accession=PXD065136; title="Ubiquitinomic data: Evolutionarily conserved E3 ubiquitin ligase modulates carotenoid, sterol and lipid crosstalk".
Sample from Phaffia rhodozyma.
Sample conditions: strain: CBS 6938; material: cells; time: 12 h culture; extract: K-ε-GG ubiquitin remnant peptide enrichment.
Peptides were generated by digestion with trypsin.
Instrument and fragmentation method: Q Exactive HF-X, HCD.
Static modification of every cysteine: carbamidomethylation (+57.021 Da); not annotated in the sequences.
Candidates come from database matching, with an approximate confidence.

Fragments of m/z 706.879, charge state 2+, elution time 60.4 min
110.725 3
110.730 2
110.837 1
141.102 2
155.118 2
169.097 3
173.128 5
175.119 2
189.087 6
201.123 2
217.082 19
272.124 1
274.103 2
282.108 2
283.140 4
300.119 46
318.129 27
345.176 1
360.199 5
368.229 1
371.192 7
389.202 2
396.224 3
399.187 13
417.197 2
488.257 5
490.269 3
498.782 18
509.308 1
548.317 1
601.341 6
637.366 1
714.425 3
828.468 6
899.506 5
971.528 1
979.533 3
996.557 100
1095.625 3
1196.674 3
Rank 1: SETVPANLLQGQR, almost certain
Molecular formula: C59H101N19O21; Theoretical neutral mass: 1411.7419 Da; Bonds covered: 10 of 12; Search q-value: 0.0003; Species: Phaffia rhodozyma; Measured neutral mass: 1411.743 Da; Residues whose order the peaks leave open: S1-E2, G11-Q12
Labelled peaks:
m/z 141.102: internal-PA-CO
m/z 169.097: internal-PA
m/z 173.128: internal-TV-CO
m/z 175.119: y1
m/z 189.087: a2
m/z 201.123: internal-TV
m/z 217.082: b2
m/z 283.140: internal-PAN
m/z 300.119: b3-H2O
m/z 318.129: b3
m/z 360.199: y3
m/z 389.202: a4
m/z 396.224: internal-PANL
m/z 399.187: b4-H2O
m/z 417.197: b4
m/z 488.257: y4
m/z 490.269: y9-NH3^2+
m/z 498.782: y9^2+
m/z 509.308: internal-PANLL
m/z 548.317: y10^2+
m/z 601.341: y5
m/z 637.366: internal-PANLLQ
m/z 714.425: y6
m/z 828.468: y7
m/z 899.506: y8
m/z 979.533: y9-NH3
m/z 996.557: y9
m/z 1095.625: y10
m/z 1196.674: y11